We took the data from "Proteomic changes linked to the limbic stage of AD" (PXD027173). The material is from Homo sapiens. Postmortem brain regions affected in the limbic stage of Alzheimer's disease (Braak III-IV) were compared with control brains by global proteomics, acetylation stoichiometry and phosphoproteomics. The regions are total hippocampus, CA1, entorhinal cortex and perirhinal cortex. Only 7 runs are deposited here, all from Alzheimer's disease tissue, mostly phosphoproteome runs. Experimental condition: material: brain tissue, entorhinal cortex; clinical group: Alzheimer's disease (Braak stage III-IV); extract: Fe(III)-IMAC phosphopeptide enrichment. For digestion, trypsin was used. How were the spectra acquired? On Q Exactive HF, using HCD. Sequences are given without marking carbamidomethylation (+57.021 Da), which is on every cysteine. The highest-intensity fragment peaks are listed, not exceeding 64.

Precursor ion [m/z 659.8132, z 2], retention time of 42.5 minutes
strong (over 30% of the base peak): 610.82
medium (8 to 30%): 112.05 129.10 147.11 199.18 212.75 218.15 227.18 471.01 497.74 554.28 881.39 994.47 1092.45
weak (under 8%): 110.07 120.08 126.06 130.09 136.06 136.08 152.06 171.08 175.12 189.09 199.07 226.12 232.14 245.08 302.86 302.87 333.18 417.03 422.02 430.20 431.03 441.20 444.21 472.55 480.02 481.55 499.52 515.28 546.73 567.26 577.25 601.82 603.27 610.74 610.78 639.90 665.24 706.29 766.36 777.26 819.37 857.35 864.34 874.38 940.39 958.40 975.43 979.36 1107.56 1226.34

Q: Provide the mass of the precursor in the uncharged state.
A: The calculation (m/z − 1.00728) × 2 returns 1317.612 Da.

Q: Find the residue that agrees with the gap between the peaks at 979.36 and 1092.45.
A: For a gap of 113.09, the match is leucine or isoleucine (L/I), with residue mass 113.08.

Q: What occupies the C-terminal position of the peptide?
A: Arginine, i.e. R.

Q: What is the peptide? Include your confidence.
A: ILLDAQHES[+79.9663]GR (confidence 99%)

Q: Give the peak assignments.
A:
110.07,immonium H
175.12,y1
199.18,a2
227.18,b2
232.14,y2
430.20,y4-H3PO4
441.20,y8-H3PO4²⁺
497.74,y9-H3PO4²⁺
546.73,y9²⁺
554.28,y10-H3PO4²⁺
567.26,y5-H3PO4
603.27,y10²⁺
610.82,precursor-H3PO4²⁺
665.24,y5
766.36,y7-H3PO4
864.34,y7
881.39,y8-H3PO4
979.36,y8
994.47,y9-H3PO4
1092.45,y9
1107.56,y10-H3PO4

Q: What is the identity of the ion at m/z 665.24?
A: The identity of the m/z 665.24 peak is y5: the last 5 residues (HESGR), charge 1+.